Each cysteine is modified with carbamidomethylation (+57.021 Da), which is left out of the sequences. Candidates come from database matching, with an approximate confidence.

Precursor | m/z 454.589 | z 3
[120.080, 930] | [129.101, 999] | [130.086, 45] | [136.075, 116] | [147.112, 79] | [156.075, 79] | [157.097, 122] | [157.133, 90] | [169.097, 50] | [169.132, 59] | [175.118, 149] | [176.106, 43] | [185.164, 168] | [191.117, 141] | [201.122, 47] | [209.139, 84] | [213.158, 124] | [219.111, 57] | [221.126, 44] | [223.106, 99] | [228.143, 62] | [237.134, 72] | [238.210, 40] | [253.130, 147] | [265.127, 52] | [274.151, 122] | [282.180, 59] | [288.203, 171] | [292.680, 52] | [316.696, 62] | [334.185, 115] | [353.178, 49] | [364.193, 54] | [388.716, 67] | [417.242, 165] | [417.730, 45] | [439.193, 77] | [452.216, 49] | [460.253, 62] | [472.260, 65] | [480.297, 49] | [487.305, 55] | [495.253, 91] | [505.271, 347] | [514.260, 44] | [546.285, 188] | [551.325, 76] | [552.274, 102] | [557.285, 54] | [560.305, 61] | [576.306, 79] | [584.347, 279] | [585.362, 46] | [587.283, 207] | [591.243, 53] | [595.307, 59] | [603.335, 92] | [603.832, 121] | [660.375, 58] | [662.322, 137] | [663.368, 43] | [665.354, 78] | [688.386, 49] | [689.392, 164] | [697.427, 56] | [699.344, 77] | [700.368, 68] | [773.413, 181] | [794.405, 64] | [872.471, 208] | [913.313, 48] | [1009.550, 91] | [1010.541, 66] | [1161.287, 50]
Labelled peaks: y1 +R 175.12, y2 +I 288.20, y3 +E 417.24, y4 +E 546.29, y6 +NI 773.41, y7 +V 872.47, y8 +H 1009.55, y8++ 505.27, y10++ +PV 603.34, b2 +GV 157.10, b5-H2O 472.26, a2 129.10, PVH internal 334.19, y10++ isotope 603.83
Peptide: GVPVHVNIEEIR
Reliability: almost certain, 99%
Mods: none; Theoretical neutral mass: 1360.7463 Da; Intensity explained: 35%; Cleavages seen: 8 of 11; Neutral mass: 1360.745 Da; Peptide ends: one end was not made by the enzyme; Residues the ladder does not order: G1-V2, P3-V4, N7-I8

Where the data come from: The digest was prepared with trypsin. Spectra were acquired by HCD fragmentation; the instrument was Orbitrap Exploris 480.